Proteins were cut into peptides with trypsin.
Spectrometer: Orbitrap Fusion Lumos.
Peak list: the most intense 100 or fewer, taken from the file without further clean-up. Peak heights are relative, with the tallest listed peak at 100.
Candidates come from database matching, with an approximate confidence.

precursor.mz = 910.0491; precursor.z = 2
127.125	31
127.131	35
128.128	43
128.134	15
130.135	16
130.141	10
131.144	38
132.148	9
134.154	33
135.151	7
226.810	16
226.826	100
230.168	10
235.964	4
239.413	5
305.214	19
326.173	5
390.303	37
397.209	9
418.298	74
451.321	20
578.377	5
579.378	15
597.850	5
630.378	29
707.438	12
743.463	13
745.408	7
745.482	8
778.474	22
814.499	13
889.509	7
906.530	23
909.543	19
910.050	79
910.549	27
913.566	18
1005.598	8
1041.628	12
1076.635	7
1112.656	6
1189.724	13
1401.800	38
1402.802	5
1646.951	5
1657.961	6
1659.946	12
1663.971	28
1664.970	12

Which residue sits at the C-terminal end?
K = lysine.

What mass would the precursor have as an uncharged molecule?
It comes to 1818.084 Da, via (m/z − 1.00728) × 2.

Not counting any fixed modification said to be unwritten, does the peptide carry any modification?
Yes. To be listed: a TMTpro tag on the N-terminus and a TMTpro tag on K11.

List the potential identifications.
[+304.2071]-LPDLAVQAQQK[+304.2071] 0.99

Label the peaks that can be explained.
910.05 → parent 2+
418.30 → b1
128.13 → tag reporter
131.14 → tag reporter
1401.80 → y10
390.30 → a1
127.13 → tag reporter
134.15 → tag reporter
127.13 → tag reporter
630.38 → b3
910.55 → parent 2+ 13C
906.53 → y5
778.47 → y4
451.32 → y1
305.21 → tag ion
913.57 → b6
130.14 → tag reporter
579.38 → y2
128.13 → tag reporter
743.46 → b4
814.50 → b5
1189.72 → y8
707.44 → y3
1041.63 → b7
130.14 → tag reporter
397.21 → internal PDLA
132.15 → tag reporter
1005.60 → y6
1076.64 → y7
135.15 → tag reporter
889.51 → y5-NH3
1112.66 → b8
1402.80 → y10 13C
326.17 → internal PDL

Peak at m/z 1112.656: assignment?
Ion b8 is the peak at m/z 1112.656: the first 8 residues (LPDLAVQA), charge 1+.

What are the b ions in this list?
b1, b3, b4, b5, b6, b7 and b8.

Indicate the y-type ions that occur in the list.
y1, y2, y3, y4, y5, y6, y7, y8 and y10.